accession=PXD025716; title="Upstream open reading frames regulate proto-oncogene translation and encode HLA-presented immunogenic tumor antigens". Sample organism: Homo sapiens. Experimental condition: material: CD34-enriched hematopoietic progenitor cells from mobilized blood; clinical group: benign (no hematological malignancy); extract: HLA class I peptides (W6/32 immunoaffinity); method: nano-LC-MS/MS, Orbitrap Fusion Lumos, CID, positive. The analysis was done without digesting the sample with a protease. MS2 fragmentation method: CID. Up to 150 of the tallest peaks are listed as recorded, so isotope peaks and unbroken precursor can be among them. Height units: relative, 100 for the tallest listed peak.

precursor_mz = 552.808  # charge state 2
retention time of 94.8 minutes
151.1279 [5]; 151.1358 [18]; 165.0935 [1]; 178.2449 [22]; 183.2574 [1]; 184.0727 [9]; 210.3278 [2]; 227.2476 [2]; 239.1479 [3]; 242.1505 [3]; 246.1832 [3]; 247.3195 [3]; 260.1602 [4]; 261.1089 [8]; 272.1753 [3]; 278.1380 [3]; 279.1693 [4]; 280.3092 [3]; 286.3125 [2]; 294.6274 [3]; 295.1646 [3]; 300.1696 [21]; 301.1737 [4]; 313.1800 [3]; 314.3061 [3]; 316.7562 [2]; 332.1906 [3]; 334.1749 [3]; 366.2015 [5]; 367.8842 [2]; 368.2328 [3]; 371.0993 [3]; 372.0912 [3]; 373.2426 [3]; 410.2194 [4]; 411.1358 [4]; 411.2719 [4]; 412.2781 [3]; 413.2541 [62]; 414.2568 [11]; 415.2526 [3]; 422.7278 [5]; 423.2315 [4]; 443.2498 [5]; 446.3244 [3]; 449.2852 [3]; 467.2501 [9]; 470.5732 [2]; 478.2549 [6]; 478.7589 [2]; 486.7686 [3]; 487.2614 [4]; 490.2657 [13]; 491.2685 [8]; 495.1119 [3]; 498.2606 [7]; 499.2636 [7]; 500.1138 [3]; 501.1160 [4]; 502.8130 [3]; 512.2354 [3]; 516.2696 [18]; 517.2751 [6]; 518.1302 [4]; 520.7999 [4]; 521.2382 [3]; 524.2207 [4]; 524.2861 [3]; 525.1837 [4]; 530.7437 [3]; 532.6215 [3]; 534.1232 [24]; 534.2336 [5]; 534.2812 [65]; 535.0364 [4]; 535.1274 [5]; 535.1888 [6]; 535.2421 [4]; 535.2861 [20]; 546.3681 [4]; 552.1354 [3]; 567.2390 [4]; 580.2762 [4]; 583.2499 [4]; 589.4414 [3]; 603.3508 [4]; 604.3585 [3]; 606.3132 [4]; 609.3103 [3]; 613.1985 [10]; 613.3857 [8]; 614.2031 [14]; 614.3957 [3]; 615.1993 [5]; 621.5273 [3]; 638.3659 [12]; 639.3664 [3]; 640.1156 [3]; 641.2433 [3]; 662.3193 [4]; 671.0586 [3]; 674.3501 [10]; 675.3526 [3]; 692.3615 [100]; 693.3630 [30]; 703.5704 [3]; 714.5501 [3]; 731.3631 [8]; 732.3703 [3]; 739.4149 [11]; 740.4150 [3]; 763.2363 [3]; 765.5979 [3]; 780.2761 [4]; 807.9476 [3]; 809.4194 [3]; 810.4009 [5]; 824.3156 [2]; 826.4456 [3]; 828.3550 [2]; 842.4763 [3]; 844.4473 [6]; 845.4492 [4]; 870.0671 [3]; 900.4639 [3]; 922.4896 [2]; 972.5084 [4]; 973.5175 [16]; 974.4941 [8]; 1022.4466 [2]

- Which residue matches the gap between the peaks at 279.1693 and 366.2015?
  Spacing 87.0322 -> serine (S), residue mass 87.0320.

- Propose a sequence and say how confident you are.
  #1 WLIPQTSFL: 99%

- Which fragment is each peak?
  272.1753 is a2; 279.1693 is y2; 300.1696 is b2; 301.1737 is b2 isotope; 366.2015 is y3; 413.2541 is b3; 414.2568 is b3 isotope; 467.2501 is y4; 638.3659 is b5; 639.3664 is b5 isotope; 674.3501 is y6-H2O; 675.3526 is y6-H2O isotope; 692.3615 is y6; 693.3630 is y6 isotope; 739.4149 is b6; 740.4150 is b6 isotope; 809.4194 is b7-NH3; 826.4456 is b7; 973.5175 is b8
Likely interfering peptide: TLLDYGFYL (2+, m/z 552.78): 295.1646 is y2; 443.2498 is b4; 606.3132 is b5; 662.3193 is y5; 810.4009 is b7